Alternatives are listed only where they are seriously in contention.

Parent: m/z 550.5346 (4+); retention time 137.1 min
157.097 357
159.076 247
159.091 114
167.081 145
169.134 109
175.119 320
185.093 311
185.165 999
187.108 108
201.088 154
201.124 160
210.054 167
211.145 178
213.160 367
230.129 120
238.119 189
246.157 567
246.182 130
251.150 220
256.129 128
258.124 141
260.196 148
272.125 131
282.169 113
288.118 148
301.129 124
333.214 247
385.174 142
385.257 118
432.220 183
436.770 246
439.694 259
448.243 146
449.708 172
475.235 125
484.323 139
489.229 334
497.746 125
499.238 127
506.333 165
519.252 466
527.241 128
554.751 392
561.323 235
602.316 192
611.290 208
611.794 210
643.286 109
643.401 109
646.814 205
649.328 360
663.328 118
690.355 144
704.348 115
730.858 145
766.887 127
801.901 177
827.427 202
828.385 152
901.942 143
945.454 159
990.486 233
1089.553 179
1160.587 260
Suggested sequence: VLPSAEAAYHAVYHELDSVK
How sure: confident, 99%
PTMs: none
Molecular formula: C100H151N25O31
Bonds covered: 15 of 19
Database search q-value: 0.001
Protein's organism: Caenorhabditis elegans
Precursor neutral mass: 2198.109 Da
Order taken from the database: V1-L2, A5-E6, V19-K20
Ion assignments:
157.097 357 unknown
159.076 247 unknown
159.091 114 unknown
167.081 145 unknown
169.134 109 unknown
175.119 320 unknown
185.093 311 unknown
185.165 999 a2
187.108 108 unknown
201.088 154 unknown
201.124 160 unknown
210.054 167 unknown
211.145 178 unknown
213.160 367 b2
230.129 120 unknown
238.119 189 int(PSA-H2O)
246.157 567 unknown
246.182 130 y2
251.150 220 unknown
256.129 128 int(PSA)
258.124 141 unknown
260.196 148 unknown
272.125 131 int(AEA)
282.169 113 unknown
288.118 148 int(SAE)
301.129 124 unknown
333.214 247 y3
385.174 142 int(PSAE)
385.257 118 unknown
432.220 183 unknown
436.770 246 unknown
439.694 259 unknown
448.243 146 y4
449.708 172 unknown
475.235 125 unknown
484.323 139 unknown
489.229 334 unknown
497.746 125 unknown
499.238 127 unknown
506.333 165 unknown
519.252 466 unknown
527.241 128 unknown
554.751 392 unknown
561.323 235 y5
602.316 192 unknown
611.290 208 unknown
611.794 210 unknown
643.286 109 unknown
643.401 109 unknown
646.814 205 unknown
649.328 360 y11^2+
663.328 118 unknown
690.355 144 y6
704.348 115 unknown
730.858 145 y12^2+
766.887 127 unknown
801.901 177 y14^2+
827.427 202 y7
828.385 152 unknown
901.942 143 y16^2+
945.454 159 y17^2+
990.486 233 y8
1089.553 179 y9
1160.587 260 y10

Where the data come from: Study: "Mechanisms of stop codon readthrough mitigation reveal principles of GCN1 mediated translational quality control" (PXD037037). Species listed for the study: Caenorhabditis elegans and Homo sapiens. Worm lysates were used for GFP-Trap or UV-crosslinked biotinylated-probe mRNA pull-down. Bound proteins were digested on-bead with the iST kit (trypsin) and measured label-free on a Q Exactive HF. Protease used: trypsin. Instrument = Q Exactive HF; fragmentation = HCD.